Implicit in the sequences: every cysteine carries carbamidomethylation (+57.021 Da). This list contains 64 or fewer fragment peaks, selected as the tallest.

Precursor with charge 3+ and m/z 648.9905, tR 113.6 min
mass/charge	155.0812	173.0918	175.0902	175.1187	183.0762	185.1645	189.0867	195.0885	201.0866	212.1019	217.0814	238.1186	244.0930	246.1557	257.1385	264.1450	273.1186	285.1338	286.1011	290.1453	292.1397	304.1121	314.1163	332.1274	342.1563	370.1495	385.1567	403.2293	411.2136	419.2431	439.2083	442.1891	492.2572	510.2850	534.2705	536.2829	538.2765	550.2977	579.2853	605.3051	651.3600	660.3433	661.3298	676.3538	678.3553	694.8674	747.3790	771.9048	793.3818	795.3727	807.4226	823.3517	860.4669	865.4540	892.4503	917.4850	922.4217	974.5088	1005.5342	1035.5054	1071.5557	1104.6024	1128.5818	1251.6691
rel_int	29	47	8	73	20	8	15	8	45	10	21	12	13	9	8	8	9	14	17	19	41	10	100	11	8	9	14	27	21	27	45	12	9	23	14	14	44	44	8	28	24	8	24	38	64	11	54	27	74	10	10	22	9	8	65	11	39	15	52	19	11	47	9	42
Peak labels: y1 +R = 175.1187 | y2 +D = 290.1453 | y3 +I = 403.2293 | y4 +F = 550.2977 | y5 +Q = 678.3553 | y6 +D = 793.3818 | y7 +V = 892.4503 | y8 +I = 1005.5342 | y9 +V = 1104.6024 | y10 +F = 1251.6691 | y11++ +H = 694.8674 | y13++ +PG = 771.9048 | y14++ +A = 807.4226 | b2 +EA = 201.0866 | b3 +M = 332.1274 | y2-NH3 = 273.1186 | y5-H2O = 660.3433 | y5-NH3 = 661.3298 | b2-H2O = 183.0762 | b3-H2O = 314.1163 | b4-H2O = 385.1567 | b8-H2O = 823.3517 | b9-H2O = 922.4217 | b10-H2O = 1035.5054 | a2 = 173.0918 | PG internal = 155.0812 | GH internal = 195.0885 | DQ internal = 244.0930 | HF-CO internal = 257.1385 | HF internal = 285.1338 | PGH internal = 292.1397 | GHF internal = 342.1563 | PGHF internal = 439.2083 | PGHFV internal = 538.2765 | PGHFVI internal = 651.3600
Top hit: EAMAPGHFVIVDQFIDR 0.99
Modified residues: none
Molecular formula: C88H133N23O25S
Explained intensity: 72%
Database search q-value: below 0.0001
Residues whose order the peaks leave open: E1-A2, P5-G6
Apparently also in the isolation window: SESVGIIGAGPGGLAAADMLR (3+), giving b2 = 217.0814 | b3 = 304.1121 | y3 = 419.2431 | y4 = 534.2705 | y5 = 605.3051 | y7 = 747.3790 | y8 = 860.4669 | y9 = 917.4850 | y10 = 974.5088 | y11 = 1071.5557 | y12 = 1128.5818

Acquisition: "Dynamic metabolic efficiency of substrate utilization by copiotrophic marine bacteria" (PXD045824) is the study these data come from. Organisms in this study: Alteromonas macleodii and Ruegeria pomeroyi DSS-3. Sample details: strain: DSS-3; material: cells; medium: acetate. The digesting enzyme was trypsin. The spectra were recorded on Orbitrap Fusion.